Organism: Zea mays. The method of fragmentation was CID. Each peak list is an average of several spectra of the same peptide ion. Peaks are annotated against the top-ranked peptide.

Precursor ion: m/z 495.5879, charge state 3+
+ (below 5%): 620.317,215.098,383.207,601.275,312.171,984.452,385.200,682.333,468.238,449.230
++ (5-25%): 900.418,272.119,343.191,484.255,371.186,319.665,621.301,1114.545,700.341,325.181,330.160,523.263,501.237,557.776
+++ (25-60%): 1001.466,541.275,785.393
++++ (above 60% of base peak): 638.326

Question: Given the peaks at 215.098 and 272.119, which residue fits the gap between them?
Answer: For a gap of 57.021, the match is glycine (G), with residue mass 57.021.

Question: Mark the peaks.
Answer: b2 215.098 | b3 272.119 | y2 312.171 | y6++ 319.665 | internal ITD 330.160 | a4 343.191 | b4 371.186 | y3 383.207 | internal DGVI 385.200 | y4 484.255 | y9++ 501.237 | y5-H2O 523.263 | y5 541.275 | y10++ 557.776 | y6-H2O 620.317 | y6-NH3 621.301 | y6 638.326 | b7-H2O 682.333 | b7 700.341 | y7 785.393 | y8 900.418 | b10 1001.466 | y10 1114.545

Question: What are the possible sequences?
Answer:
1. VDGVITDFPGTAHR, probability 99%

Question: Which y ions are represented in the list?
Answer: y2, y3, y4, y5, y6, y7, y8, y9 and y10.

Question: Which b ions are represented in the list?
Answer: b2, b3, b4, b7 and b10.

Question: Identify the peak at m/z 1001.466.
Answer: The signal at m/z 1001.466 corresponds to b10, namely the first 10 residues (VDGVITDFPG), charge 1+.